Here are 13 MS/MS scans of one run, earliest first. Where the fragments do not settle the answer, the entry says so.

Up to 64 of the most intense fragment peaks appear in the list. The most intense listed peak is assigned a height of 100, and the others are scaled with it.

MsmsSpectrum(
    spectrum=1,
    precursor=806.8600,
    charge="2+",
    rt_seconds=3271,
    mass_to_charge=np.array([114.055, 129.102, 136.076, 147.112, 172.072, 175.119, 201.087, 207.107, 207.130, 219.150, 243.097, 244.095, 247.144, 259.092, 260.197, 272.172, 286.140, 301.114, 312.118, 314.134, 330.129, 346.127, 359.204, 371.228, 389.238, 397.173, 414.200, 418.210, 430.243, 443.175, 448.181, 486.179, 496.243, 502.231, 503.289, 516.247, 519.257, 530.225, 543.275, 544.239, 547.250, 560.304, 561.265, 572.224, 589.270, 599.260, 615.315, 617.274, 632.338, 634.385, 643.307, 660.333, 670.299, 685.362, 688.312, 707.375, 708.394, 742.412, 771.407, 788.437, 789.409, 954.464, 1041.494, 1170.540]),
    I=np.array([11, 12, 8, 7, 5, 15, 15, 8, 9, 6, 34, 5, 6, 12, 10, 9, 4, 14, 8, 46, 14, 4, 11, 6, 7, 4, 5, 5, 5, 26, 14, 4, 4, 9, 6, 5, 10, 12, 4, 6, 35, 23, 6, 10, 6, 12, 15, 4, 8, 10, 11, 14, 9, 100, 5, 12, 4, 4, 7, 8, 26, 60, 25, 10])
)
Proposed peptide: (+42.01)-AEAEESPGDPGTASPR
Posterior probability: 0.99
Bonds covered: 11 of 15 | Species: Homo sapiens | Measured neutral mass: 1611.705 Da
Peak annotations: 114.055 -> b1+; 175.119 -> y1+; 201.087 -> int EA; 243.097 -> b2+; 259.092 -> int EE; 272.172 -> y2+; 286.140 -> a3+; 312.118 -> int EAE-H2O; 314.134 -> b3+; 330.129 -> int EAE; 346.127 -> int EES; 359.204 -> y3+; 414.200 -> int PGTAS; 430.243 -> y4+; 443.175 -> b4+; 572.224 -> b5+; 685.362 -> y7+; 954.464 -> y10+; 1041.494 -> y11+; 1170.540 -> y12+

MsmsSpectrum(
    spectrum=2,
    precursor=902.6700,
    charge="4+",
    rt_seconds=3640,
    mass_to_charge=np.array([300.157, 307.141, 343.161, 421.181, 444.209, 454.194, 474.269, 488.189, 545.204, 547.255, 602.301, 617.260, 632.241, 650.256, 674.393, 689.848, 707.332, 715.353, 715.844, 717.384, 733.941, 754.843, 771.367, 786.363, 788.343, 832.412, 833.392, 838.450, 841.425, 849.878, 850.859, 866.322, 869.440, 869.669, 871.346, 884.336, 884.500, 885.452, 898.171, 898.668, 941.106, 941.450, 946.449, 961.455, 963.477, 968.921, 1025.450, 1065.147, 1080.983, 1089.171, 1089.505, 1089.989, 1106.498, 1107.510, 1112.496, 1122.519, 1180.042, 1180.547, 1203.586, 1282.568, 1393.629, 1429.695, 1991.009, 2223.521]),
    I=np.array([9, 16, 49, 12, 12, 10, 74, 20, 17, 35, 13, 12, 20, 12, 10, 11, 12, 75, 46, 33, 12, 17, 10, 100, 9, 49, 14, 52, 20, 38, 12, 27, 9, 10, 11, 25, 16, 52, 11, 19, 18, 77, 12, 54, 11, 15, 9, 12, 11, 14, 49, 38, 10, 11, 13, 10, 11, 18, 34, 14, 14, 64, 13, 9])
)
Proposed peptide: DQVAEKDPTQHKEDEGEIQ(+0.98)PENKEDSIENVR
Posterior probability: 0.70
Alternative assignments: DQVAEKDPTQHKEDEGEIQPENKEDSIENVR selected as M+1 (prob. 0.15); something unlisted (prob. 0.15)
The extra dalton could be deamidation or an isotope peak.
Species: Homo sapiens | Measured neutral mass: 3606.651 Da
Peak annotations for the first candidate: 343.161 -> b3+; 444.209 -> int AEKD; 602.301 -> y10++; 715.353 -> y12++; 717.384 -> y6+; 771.367 -> y13-NH3++; 786.363 -> b7+; 832.412 -> y7+; 898.171 -> p-H2O++++; 941.450 -> y24+++; 961.455 -> y8+; 968.921 -> b17++; 1080.983 -> b19-H2O++; 1089.171 -> y28+++; 1089.505 -> y28+++ 13C; 1089.989 -> b19++; 1180.042 -> y20++; 1180.547 -> y20++ 13C; 1203.586 -> y10+; 1429.695 -> y12+

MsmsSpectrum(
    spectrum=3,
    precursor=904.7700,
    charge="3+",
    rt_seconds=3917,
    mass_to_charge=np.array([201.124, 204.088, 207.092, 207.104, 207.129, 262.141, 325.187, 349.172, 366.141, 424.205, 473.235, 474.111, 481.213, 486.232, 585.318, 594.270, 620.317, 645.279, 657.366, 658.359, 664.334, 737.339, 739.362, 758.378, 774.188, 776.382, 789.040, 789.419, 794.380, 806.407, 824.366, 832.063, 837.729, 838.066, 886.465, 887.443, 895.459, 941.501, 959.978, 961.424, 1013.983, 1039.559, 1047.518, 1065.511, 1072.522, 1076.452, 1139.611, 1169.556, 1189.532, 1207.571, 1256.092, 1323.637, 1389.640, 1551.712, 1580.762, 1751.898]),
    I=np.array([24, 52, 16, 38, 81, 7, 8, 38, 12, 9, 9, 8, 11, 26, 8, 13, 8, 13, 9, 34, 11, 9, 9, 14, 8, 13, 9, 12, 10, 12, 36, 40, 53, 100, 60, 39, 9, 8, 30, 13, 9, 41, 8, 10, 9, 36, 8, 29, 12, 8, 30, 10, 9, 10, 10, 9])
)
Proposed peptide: SLPSGSHQGPVIYAQLDHSGGHHSDK selected as M+1
Posterior probability: 0.90
Bonds covered: 13 of 25 | Species: Homo sapiens | Measured neutral mass: 2711.288 Da (M+1 peak)
Peak annotations: 201.124 -> b2+; 262.141 -> y2+; 349.172 -> y3+; 481.213 -> y9++; 486.232 -> y4+; 737.339 -> y7+; 776.382 -> b8-H2O+; 794.380 -> b8+; 824.366 -> y8+; 837.729 -> y24+++; 838.066 -> y24+++ 13C; 961.424 -> y9+; 1047.518 -> b11+; 1076.452 -> y10+; 1189.532 -> y11+; 1207.571 -> y23++; 1256.092 -> y24++; 1551.712 -> y14+

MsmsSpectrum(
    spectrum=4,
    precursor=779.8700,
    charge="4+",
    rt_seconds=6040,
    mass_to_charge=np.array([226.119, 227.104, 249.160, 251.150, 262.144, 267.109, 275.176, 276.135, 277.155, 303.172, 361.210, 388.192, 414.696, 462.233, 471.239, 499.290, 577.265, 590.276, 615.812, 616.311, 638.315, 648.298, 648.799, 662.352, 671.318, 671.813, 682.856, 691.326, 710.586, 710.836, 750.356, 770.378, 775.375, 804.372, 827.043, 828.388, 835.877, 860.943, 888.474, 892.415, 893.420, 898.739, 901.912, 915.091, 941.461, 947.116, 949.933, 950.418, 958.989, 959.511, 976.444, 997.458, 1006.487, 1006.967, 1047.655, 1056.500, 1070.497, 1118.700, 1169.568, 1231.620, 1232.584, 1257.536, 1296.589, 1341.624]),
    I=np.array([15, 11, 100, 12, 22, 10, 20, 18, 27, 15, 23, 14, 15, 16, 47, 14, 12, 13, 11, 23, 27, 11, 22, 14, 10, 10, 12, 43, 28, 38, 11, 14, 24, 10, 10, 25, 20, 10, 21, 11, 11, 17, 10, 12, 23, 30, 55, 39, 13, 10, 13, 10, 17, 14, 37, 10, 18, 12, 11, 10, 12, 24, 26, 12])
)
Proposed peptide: YLPPQTVDHISQEHEGDLDLHTNDVDK selected as M+1
Posterior probability: 0.85
Alternative assignments: YLPPQ(+0.98)TVDHISQEHEGDLDLHTNDVDK (prob. 0.05)
Bonds covered: 12 of 26 | Species: Homo sapiens | Measured neutral mass: 3115.451 Da (M+1 peak)
Peak annotations for the first candidate: 249.160 -> a2+; 262.144 -> y2+; 277.155 -> b2+; 361.210 -> y3+; 414.696 -> y7++; 462.233 -> y8-H2O++; 471.239 -> y8++; 590.276 -> y5+; 638.315 -> int PPQTVD; 671.318 -> y12++; 691.326 -> y6+; 710.586 -> y25++++; 710.836 -> y25++++ 13C; 775.375 -> p-NH3++++; 804.372 -> y14++; 828.388 -> y7+; 941.461 -> y8+; 947.116 -> y25+++; 976.444 -> y17++; 1056.500 -> y9+; 1169.568 -> y10+; 1341.624 -> y12+

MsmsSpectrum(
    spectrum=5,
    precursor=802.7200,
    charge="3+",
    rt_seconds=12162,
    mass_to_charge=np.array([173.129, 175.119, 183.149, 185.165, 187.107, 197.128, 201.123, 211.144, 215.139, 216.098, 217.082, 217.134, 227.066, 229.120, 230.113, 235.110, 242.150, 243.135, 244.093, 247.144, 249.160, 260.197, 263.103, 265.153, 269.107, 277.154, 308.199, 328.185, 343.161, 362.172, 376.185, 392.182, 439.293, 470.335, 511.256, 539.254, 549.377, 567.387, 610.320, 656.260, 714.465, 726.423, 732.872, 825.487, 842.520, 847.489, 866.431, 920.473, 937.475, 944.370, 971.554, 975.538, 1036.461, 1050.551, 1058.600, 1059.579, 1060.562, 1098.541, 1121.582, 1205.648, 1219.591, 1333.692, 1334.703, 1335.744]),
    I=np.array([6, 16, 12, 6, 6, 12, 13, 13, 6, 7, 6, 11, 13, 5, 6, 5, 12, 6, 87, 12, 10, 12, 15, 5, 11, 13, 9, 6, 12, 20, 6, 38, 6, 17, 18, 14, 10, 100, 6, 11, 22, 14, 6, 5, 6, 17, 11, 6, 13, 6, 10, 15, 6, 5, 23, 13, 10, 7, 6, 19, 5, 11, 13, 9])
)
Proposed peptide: DQVGEDNWQQFSEQFPPLLK selected as M+1
Posterior probability: 0.85
Alternative assignments: something unlisted (prob. 0.15)
Bonds covered: 12 of 19 | Species: Homo sapiens | Measured neutral mass: 2405.138 Da (M+1 peak)
Peak annotations: 183.149 -> int PL-CO; 211.144 -> int PL; 216.098 -> a2+; 217.082 -> int SE; 227.066 -> b2-NH3+; 235.110 -> int FS; 244.093 -> b2+; 260.197 -> y2+; 308.199 -> int PPL; 343.161 -> b3+; 470.335 -> y4+; 567.387 -> y5+; 714.465 -> y6+; 825.487 -> y7-NH3+; 842.520 -> y7+; 944.370 -> b8+; 971.554 -> y8+; 1058.600 -> y9+; 1205.648 -> y10+; 1333.692 -> y11+; 1334.703 -> y11+ 13C

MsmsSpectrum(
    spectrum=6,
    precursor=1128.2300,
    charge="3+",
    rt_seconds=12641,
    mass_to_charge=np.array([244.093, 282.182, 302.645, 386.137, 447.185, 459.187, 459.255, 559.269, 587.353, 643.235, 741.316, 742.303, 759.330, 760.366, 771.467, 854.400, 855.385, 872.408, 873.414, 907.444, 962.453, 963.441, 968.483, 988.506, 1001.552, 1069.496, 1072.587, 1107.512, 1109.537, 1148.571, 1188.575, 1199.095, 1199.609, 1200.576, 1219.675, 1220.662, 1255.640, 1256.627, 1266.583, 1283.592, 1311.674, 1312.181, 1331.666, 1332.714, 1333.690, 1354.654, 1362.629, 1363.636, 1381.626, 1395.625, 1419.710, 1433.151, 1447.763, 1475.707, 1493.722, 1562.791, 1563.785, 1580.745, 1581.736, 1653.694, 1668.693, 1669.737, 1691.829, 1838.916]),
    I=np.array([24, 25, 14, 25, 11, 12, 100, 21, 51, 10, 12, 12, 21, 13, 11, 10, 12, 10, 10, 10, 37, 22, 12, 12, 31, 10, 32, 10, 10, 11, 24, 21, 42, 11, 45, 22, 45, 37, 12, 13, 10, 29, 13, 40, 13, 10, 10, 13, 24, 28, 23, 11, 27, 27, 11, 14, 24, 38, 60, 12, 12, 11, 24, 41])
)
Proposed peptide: SNSQQDVILTTQDIFEDDIFATEAIKPSQK selected as M+1
Posterior probability: 0.90
Bonds covered: 14 of 29 | Species: Homo sapiens | Measured neutral mass: 3381.668 Da (M+1 peak)
Peak annotations: 244.093 -> int QD; 459.255 -> y4+; 587.353 -> y5+; 643.235 -> b6-NH3+; 741.316 -> b7-H2O+; 742.303 -> b7-NH3+; 759.330 -> b7+; 771.467 -> y7+; 854.400 -> b8-H2O+; 855.385 -> b8-NH3+; 872.408 -> b8+; 873.414 -> b8+ 13C; 968.483 -> b9-NH3+; 1001.552 -> y9+; 1069.496 -> b10-NH3+; 1072.587 -> y10+; 1148.571 -> y20++; 1199.095 -> y21++; 1219.675 -> y11+; 1255.640 -> y22++; 1312.181 -> y23++; 1447.763 -> y13+; 1562.791 -> y14+; 1563.785 -> y14+ 13C; 1691.829 -> y15+; 1838.916 -> y16+

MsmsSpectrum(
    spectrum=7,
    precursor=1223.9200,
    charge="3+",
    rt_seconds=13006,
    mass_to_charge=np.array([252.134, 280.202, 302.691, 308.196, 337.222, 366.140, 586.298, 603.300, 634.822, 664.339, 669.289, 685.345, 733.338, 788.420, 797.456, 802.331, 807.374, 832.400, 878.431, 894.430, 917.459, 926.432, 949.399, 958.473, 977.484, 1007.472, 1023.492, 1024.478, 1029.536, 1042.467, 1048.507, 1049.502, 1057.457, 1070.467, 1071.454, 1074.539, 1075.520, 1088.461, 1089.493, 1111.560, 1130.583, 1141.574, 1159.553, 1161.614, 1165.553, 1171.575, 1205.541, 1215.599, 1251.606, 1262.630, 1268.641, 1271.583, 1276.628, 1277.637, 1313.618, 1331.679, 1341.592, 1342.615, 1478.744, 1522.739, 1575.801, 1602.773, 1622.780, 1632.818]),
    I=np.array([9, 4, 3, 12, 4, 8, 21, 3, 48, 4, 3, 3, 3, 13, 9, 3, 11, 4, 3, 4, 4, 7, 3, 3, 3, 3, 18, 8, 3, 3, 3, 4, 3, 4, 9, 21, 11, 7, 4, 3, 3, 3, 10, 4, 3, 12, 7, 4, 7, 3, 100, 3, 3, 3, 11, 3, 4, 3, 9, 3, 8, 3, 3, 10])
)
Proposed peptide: EANNGPPFNFPGNFGGSNAFGPPIPPPGLGGGAFGDAR selected as M+1
Posterior probability: 0.50
Alternative assignments: something unlisted (prob. 0.50)
Measured neutral mass: 3668.738 Da (M+1 peak)
Peak annotations: 252.134 -> int GPP; 308.196 -> int PPI; 586.298 -> y13++; 634.822 -> y14++; 733.338 -> y8-NH3+; 788.420 -> y17++; 807.374 -> y9+; 917.459 -> y20-NH3++; 977.484 -> y11+; 1070.467 -> b10-H2O+; 1071.454 -> b10-NH3+; 1074.539 -> y12+; 1088.461 -> b10+; 1171.575 -> y13+; 1251.606 -> y14-NH3+; 1268.641 -> y14+; 1575.801 -> y17+; 1632.818 -> y18+

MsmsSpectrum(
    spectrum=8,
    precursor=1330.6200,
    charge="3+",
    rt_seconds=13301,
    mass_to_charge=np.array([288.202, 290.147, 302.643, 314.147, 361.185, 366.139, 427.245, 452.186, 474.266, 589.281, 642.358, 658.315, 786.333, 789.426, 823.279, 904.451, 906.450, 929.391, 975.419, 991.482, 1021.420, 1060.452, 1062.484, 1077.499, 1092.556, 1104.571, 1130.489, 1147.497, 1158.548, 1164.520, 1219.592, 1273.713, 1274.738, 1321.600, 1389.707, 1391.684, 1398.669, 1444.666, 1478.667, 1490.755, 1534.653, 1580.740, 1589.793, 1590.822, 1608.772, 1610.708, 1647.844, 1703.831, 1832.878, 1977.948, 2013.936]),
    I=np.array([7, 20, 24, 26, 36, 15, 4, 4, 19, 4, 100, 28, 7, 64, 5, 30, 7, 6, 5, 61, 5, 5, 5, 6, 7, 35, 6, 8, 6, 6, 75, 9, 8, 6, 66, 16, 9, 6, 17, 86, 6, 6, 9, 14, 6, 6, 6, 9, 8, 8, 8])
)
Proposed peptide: NQAFGMNNSLSSNIFNGTDGSENVTGLDLSDFPALADR selected as M+1
Posterior probability: 0.65
Alternative assignments: NQAFGMNNSLSSNIFN(+0.98)GTDGSENVTGLDLSDFPALADR (prob. 0.20); NQAFGMNNSLSSNIFNGTDGSEN(+0.98)VTGLDLSDFPALADR (prob. 0.05)
Species: Homo sapiens | Measured neutral mass: 3988.838 Da (M+1 peak)
Peak annotations for the first candidate: 290.147 -> y2+; 314.147 -> b3+; 361.185 -> y3+; 474.266 -> y4+; 642.358 -> y6+; 789.426 -> y7+; 904.451 -> y8+; 991.482 -> y9+; 1060.452 -> b10-NH3+; 1077.499 -> b10+; 1104.571 -> y10+; 1147.497 -> b11-NH3+; 1164.520 -> b11+; 1219.592 -> y11+; 1389.707 -> y13+; 1478.667 -> b14+; 1490.755 -> y14+; 1589.793 -> y15+; 1703.831 -> y16+; 1832.878 -> y17+

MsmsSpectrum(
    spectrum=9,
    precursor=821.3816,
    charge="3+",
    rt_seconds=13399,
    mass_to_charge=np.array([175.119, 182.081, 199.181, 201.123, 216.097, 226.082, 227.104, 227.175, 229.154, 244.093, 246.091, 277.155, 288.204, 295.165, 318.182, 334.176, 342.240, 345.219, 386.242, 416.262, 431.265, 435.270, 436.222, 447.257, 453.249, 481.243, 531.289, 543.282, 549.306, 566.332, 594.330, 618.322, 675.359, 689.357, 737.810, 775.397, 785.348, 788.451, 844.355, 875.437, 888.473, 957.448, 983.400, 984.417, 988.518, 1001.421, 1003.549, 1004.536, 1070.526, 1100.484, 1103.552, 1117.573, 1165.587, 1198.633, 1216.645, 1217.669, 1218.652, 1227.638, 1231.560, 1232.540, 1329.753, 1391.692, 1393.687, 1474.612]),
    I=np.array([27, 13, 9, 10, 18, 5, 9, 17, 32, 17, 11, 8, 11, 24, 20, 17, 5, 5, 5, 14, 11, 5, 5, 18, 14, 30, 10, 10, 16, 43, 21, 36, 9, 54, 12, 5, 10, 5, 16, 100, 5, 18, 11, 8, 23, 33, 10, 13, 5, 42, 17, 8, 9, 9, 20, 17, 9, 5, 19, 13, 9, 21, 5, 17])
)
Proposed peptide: (+42.01)-ELHSEFSEVMNEIWASDQIR
Posterior probability: 0.99
Bonds covered: 12 of 19 | Species: Homo sapiens | Measured neutral mass: 2461.123 Da
Peak annotations: 175.119 -> y1+; 288.204 -> y2+; 416.262 -> y3+; 531.289 -> y4+; 618.322 -> y5+; 689.357 -> y6+; 737.810 -> b12++; 785.348 -> b6+; 875.437 -> y7+; 983.400 -> b8-H2O+; 988.518 -> y8+; 1001.421 -> b8+; 1100.484 -> b9+; 1117.573 -> y9+; 1231.560 -> p++; 1474.612 -> b12+

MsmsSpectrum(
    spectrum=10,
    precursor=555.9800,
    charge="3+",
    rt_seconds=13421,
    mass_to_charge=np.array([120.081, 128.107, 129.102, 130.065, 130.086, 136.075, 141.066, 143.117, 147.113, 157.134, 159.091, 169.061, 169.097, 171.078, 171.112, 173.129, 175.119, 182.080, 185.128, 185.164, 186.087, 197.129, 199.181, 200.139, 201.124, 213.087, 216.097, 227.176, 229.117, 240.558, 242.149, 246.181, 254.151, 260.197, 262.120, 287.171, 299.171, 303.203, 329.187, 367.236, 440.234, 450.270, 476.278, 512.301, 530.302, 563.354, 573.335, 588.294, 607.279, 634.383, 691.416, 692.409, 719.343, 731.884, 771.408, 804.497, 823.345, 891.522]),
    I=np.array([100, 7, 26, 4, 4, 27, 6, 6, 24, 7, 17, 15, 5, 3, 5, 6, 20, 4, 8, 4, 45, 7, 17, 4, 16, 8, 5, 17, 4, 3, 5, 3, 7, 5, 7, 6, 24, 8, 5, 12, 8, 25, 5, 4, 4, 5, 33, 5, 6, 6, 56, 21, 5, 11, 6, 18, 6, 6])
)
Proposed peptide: ANIIFN(+0.98)TSLGAIFGVK
Posterior probability: 0.85
Alternative assignments: ANIIFNTSLGAIFGVK selected as M+1 (prob. 0.10)
The extra dalton could be deamidation or an isotope peak.
Bonds covered: 10 of 15 | Species: Homo sapiens | Measured neutral mass: 1664.918 Da
Peak annotations for the first candidate: 120.081 -> immonium F; 129.102 -> y1-H2O+; 130.086 -> y1-NH3+; 143.117 -> int LG-CO; 147.113 -> y1+; 157.134 -> int AI-CO; 169.061 -> b2-NH3+; 171.112 -> int LG; 173.129 -> int SL-CO; 185.128 -> int AI; 186.087 -> b2+; 199.181 -> int II-CO; 201.124 -> int SL; 227.176 -> int II; 242.149 -> int LGA; 246.181 -> y2+; 299.171 -> b3+; 303.203 -> y3+; 450.270 -> y4+; 563.354 -> y5+; 691.416 -> y7+; 804.497 -> y8+; 891.522 -> y9+

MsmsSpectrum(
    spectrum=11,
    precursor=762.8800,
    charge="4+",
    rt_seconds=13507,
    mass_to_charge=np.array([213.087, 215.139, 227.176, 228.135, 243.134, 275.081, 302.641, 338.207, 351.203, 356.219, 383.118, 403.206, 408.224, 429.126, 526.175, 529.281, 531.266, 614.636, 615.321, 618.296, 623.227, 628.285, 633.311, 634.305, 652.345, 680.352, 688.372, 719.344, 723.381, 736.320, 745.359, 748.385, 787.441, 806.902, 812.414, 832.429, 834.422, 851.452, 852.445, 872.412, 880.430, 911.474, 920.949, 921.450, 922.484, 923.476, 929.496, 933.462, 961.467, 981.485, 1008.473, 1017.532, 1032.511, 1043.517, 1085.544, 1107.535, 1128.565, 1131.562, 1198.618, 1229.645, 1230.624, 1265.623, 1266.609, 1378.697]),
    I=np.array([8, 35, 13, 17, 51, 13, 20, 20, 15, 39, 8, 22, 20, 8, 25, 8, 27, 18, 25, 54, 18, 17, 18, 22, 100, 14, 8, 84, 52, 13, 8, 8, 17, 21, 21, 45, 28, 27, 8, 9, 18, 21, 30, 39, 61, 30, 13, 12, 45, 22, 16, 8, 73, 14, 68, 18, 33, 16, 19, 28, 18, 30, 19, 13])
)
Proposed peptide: LASALESGTVWINC(+57.02)YNALYAQAPFGGFK
Posterior probability: 0.90
Bonds covered: 9 of 27 | Species: Homo sapiens | Measured neutral mass: 3047.491 Da
Peak annotations: 351.203 -> y3+; 408.224 -> y4+; 652.345 -> y6+; 723.381 -> y7+; 812.414 -> b9-H2O+; 834.422 -> y8-NH3+; 851.452 -> y8+; 911.474 -> b10-H2O+; 922.484 -> y9+; 929.496 -> b10+; 1085.544 -> y10+; 1198.618 -> y11+
Likely also present: ELLLGPSIAC(+57.02)TVAELTSQNNR [z=3] - 243.134 -> b2+; 356.219 -> b3+; 403.206 -> y3+; 531.266 -> y4+; 618.296 -> y5+; 719.344 -> y6+; 832.429 -> y7+; 961.467 -> y8+; 1032.511 -> y9+

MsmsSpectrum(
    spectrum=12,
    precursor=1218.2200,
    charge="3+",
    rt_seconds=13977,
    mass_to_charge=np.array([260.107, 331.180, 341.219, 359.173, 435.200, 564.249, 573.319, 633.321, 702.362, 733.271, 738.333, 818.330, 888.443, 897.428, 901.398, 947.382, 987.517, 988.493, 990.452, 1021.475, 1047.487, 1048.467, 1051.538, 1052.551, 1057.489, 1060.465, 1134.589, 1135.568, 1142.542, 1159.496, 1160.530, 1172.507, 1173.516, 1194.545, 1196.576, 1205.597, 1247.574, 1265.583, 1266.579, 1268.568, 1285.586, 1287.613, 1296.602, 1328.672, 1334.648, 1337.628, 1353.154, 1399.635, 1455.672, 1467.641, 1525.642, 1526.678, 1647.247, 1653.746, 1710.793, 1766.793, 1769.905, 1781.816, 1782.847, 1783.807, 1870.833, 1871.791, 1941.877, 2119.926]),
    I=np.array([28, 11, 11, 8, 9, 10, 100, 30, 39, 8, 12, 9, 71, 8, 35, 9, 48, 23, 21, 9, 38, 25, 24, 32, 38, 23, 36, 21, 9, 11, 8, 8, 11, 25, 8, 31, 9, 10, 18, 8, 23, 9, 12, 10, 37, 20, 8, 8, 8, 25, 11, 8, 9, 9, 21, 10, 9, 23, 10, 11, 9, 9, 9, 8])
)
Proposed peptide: HAQGGTWYGVDINNEDIADNFEAFVWEPAMVR selected as M+1
Posterior probability: 0.80
Alternative assignments: HAQGGTWYGVDINN(+0.98)EDIADNFEAFVWEPAMVR (prob. 0.05)
The extra dalton could be deamidation or an isotope peak.
Species: Homo sapiens | Measured neutral mass: 3651.638 Da (M+1 peak)
Peak annotations for the first candidate: 573.319 -> y5+; 702.362 -> y6+; 738.333 -> b7+; 888.443 -> y7+; 901.398 -> b8+; 987.517 -> y8+; 1057.489 -> b10+; 1134.589 -> y9+; 1159.496 -> b21++; 1172.507 -> b11+; 1173.516 -> b11+ 13C; 1205.597 -> y10+; 1268.568 -> b12-NH3+; 1285.586 -> b12+; 1334.648 -> y11+; 1399.635 -> b13+; 1710.793 -> y14+; 1781.816 -> y15+; 1870.833 -> b17+; 1941.877 -> b18+

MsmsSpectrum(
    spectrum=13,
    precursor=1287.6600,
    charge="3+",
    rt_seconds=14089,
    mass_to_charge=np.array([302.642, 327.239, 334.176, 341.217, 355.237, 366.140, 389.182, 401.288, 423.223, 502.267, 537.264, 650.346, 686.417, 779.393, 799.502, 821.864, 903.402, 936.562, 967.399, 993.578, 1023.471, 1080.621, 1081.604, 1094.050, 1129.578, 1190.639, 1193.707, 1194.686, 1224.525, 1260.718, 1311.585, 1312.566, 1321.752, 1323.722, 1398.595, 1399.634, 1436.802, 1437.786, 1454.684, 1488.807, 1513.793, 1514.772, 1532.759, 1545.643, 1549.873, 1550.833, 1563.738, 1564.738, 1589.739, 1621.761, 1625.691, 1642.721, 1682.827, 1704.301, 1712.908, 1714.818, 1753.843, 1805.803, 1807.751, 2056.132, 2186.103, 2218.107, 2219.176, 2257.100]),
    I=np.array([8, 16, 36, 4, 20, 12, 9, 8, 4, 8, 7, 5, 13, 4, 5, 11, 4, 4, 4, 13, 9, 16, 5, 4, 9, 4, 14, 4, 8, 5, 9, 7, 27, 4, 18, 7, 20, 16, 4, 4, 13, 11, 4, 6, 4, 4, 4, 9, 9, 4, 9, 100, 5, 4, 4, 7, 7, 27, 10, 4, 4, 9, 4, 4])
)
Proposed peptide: LAAVVN(+0.98)NLNTGQVLHVVQALYPFSSSNDEELNFEK
Posterior probability: 0.20
Alternative assignments: LAAVVNN(+0.98)LNTGQVLHVVQALYPFSSSNDEELNFEK (prob. 0.15); LAAVVNNLN(+0.98)TGQVLHVVQALYPFSSSNDEELNFEK (prob. 0.15); LAAVVNNLNTGQVLHVVQ(+0.98)ALYPFSSSNDEELNFEK (prob. 0.10); something unlisted (prob. 0.40)
Same sequence; the site is what is uncertain.
Measured neutral mass: 3859.958 Da
Peak annotations for the first candidate: 327.239 -> a4+; 341.217 -> int QVL; 355.237 -> b4+; 423.223 -> y3+; 537.264 -> y4+; 650.346 -> y5+; 779.393 -> y6+; 821.864 -> y14++; 903.402 -> y15++; 1023.471 -> y8+; 1224.525 -> y10+; 1311.585 -> y11+; 1398.595 -> y12+; 1532.759 -> b29-H2O++; 1545.643 -> y13+; 1625.691 -> y14-NH3+; 1642.721 -> y14+; 1704.301 -> y30++; 1753.843 -> y31++; 1805.803 -> y15+; 2056.132 -> b20+; 2219.176 -> b21+

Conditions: Source organism: Homo sapiens. Recorded for this sample: strain: OVISE; material: cultured cells; genotype: ARID1A mutant with tet-inducible wild-type ARID1A; treatment: doxycycline (ARID1A induction); dose: 1 µg/ml; time: 96 h; medium: RPMI 1640 with 10% fetal calf serum. Cleaved with trypsin. Fragmentation = HCD.